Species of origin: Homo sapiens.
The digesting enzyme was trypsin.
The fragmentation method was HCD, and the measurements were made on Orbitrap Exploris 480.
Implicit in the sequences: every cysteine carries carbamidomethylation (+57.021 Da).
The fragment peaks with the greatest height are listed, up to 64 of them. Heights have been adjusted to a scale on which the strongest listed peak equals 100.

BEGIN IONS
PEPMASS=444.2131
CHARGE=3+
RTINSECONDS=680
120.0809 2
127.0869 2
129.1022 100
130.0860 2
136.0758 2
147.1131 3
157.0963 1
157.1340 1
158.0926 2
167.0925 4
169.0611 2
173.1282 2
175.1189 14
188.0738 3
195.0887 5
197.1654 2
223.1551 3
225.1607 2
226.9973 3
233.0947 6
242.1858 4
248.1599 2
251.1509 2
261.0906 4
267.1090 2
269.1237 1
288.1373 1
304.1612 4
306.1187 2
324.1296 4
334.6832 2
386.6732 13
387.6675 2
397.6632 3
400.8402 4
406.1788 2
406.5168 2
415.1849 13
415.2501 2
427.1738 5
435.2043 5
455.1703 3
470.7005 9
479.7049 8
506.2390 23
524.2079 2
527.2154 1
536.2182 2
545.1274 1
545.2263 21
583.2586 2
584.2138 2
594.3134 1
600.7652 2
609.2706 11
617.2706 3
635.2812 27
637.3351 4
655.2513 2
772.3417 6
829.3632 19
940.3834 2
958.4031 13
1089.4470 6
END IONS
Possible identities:
1. LKMEGHEAMER (confidence 99%)
Mods: none
Monoisotopic mass: 1329.6169 Da
Share of listed intensity explained: 58%
Backbone bonds with an ion: 10 of 10
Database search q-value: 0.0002
Observed mass: 1329.617 Da
Peaks accounted for:
158.0926	y1-NH3
167.0925	int GH-CO
175.1189	y1
195.0887	int GH
225.1607	b2-NH3
233.0947	int ME-CO
242.1858	b2
261.0906	int ME
267.1090	int HE
304.1612	y2
306.1187	int EGH-H2O
324.1296	int EGH
386.6732	y6^2
406.1788	y7-H2O^2
406.5168	y10^3
415.1849	y7^2
435.2043	y3
455.1703	int MEGH
470.7005	y8-H2O^2
479.7049	y8^2
506.2390	y4
536.2182	y9-H2O^2
545.2263	y9^2
600.7652	y10-NH3^2
609.2706	y10^2
617.2706	y5-H2O
635.2812	y5
772.3417	y6
829.3632	y7
958.4031	y8
1089.4470	y9